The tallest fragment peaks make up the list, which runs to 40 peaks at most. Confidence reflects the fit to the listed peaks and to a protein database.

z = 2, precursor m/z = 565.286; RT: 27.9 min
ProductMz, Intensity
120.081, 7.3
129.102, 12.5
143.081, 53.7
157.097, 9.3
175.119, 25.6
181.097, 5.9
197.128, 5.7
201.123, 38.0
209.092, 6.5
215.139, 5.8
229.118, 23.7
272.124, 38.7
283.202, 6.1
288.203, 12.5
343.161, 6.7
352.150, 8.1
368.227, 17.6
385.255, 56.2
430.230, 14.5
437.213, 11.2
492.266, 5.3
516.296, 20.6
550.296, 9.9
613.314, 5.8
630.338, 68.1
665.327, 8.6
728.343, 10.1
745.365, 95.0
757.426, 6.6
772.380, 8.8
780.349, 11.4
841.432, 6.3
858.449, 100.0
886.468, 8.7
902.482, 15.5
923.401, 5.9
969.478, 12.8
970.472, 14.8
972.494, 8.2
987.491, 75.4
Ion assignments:
175.119	y1
288.203	y2
385.255	y3
516.296	y4
630.338	y5
745.365	y6
858.449	y7
987.491	y8
143.081	b1
272.124	b2
368.227	y3-NH3
613.314	y5-NH3
728.343	y6-NH3
969.478	y8-H2O
970.472	y8-NH3
201.123	internal LD-CO
229.118	internal LD
343.161	internal LDN
Match: [Carbamyl]-VELDNMPLR
Confidence: 0.99
Runners-up: -
Theoretical neutral mass: 1128.5597 Da
Explained intensity: 78%
Bond coverage: 8 of 8
Protein: Non-POU domain-containing octamer-binding protein (NONO, Q15233)
Protein positions: 127-135
Precursor neutral mass: 1128.557 Da
Order not shown by the fragments: none

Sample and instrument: The sample derives from Homo sapiens. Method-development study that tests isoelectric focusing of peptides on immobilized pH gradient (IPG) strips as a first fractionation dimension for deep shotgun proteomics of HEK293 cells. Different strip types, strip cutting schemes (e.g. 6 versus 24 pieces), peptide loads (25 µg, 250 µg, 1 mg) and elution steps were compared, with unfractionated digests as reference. Sample conditions: run type: fraction series; strain: HEK293; material: cells; fraction: 03. The proteins underwent trypsin digestion. Fragmentation = HCD.